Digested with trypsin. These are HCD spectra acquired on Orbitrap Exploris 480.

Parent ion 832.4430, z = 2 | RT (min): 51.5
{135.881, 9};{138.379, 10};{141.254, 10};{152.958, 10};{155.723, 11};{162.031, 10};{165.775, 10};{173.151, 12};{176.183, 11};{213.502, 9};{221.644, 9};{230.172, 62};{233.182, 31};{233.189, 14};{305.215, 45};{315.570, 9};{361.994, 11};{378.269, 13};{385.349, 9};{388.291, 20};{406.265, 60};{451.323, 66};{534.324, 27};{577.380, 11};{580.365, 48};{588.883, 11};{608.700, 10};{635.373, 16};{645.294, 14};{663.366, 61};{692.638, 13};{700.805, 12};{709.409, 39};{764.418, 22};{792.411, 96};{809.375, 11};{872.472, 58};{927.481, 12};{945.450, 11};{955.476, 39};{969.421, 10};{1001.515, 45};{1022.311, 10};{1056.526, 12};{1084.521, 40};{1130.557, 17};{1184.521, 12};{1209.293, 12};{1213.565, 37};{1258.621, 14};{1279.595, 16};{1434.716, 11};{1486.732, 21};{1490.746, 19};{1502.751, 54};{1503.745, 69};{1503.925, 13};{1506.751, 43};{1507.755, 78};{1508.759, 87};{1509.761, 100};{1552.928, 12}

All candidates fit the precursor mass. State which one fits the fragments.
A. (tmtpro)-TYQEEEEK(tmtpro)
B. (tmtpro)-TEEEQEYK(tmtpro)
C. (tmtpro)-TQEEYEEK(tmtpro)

Option C. Match counts for b and y ions: 8 for A, 4 for B and 14 for C.

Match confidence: 99%
Explained peaks:
- cleaved tag, 305.215
- a1+, 378.269
- b1+, 406.265
- y1+, 451.323
- b2+, 534.324
- y2+, 580.365
- a3+, 635.373
- b3+, 663.366
- y3+, 709.409
- a4+, 764.418
- b4+, 792.411
- y4+, 872.472
- a5+, 927.481
- b5+, 955.476
- y5+, 1001.515
- a6+, 1056.526
- b6+, 1084.521
- y6+, 1130.557
- b7+, 1213.565
- y7+, 1258.621